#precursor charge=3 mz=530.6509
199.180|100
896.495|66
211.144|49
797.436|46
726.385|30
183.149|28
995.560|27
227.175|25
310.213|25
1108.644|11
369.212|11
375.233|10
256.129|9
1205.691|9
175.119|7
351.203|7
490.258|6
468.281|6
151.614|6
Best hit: LLSAPLVVAHVDVTR, 0.99
Modified residues: none
Formula: C72H124N20O20
Theoretical neutral mass: 1588.9301 Da
Intensity explained: 96%
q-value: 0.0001
Neutral mass: 1588.931 Da
Residues the ladder does not order: S3-A4, H10-V11, V13-T14
Peak assignments:
199.180|100 a2
896.495|66 y8
211.144|49 int. PL
797.436|46 y7
726.385|30 y6
183.149|28 int. PL-CO
995.560|27 y9
227.175|25 b2
310.213|25 int. PLV
1108.644|11 y10
369.212|11 int. LSAP
375.233|10 y3
256.129|9 int. SAP
1205.691|9 y11
175.119|7 y1
351.203|7 n/a
490.258|6 y4
468.281|6 n/a
151.614|6 n/a

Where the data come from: Origin (species): Microbacterium sp. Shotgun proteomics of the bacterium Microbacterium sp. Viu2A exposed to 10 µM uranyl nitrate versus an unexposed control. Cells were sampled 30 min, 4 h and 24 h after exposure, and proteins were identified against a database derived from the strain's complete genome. Conditions of this sample: strain: Viu2A. Protease: trypsin. Note that the instrument was Q Exactive HF.